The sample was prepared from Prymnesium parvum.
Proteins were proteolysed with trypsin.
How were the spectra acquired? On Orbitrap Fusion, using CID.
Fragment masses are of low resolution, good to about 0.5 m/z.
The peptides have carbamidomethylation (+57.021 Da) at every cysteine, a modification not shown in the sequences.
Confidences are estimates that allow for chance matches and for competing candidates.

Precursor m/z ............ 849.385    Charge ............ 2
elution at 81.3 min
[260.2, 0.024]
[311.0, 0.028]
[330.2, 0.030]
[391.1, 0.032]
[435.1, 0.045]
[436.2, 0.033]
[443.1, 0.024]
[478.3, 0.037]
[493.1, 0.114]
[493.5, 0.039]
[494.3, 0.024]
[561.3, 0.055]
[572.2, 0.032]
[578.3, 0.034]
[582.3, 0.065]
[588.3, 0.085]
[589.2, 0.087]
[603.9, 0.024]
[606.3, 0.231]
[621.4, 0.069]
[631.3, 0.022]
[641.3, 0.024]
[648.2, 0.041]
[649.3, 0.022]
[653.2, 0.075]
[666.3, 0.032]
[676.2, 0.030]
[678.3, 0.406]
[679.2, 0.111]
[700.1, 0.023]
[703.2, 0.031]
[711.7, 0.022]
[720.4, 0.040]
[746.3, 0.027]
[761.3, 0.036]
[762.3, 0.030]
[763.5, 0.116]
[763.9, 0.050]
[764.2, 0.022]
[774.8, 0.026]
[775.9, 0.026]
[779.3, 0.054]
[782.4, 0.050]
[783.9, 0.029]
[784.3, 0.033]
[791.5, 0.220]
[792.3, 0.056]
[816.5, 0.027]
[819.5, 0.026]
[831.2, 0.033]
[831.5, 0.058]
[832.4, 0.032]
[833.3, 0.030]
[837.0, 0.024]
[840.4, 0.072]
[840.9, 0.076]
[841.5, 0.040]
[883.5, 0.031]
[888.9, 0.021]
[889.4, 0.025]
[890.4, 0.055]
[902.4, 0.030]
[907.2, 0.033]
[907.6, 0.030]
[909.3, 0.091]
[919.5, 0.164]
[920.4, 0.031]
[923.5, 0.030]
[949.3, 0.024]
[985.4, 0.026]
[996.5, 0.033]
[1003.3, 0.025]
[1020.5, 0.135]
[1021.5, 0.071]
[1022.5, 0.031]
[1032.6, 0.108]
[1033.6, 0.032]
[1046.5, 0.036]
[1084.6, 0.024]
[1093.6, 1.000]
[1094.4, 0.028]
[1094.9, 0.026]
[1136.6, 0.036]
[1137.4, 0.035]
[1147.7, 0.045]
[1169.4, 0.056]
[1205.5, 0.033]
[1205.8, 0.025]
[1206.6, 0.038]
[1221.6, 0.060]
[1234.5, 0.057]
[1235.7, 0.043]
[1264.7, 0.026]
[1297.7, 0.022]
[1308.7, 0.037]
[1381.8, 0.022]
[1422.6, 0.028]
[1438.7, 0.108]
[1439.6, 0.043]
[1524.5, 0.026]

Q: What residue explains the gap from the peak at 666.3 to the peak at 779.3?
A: Gap of 113.0 observed, consistent with residue mass 113.1 for leucine or isoleucine (L/I).

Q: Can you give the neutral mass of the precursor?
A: Taking the proton mass 1.00728 off the m/z and then multiplying by 2 gives 1696.755 Da.

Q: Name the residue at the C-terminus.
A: Arginine, written R.

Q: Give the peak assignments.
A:
678.3  y_6
791.5  y_7
919.5  y_8
1020.5  b_9
493.1  y_4
679.2  y_6 M+1
1438.7  y_13
1032.6  y_9
1021.5  b_9 M+1
621.4  y_5
792.3  y_7 M+1
890.4  b_8-NH3
779.3  b_7
1147.7  y_10
1439.6  y_13 M+1
648.2  b_6-H2O
761.3  b_7-H2O
1205.5  b_11
666.3  b_6
1033.6  y_9 M+1
920.4  y_8 M+1
889.4  b_8-H2O
260.2  b_2
1381.8  y_12

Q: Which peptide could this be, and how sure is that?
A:
1) MQGFSDLQIGQCTGR (confidence 0.99)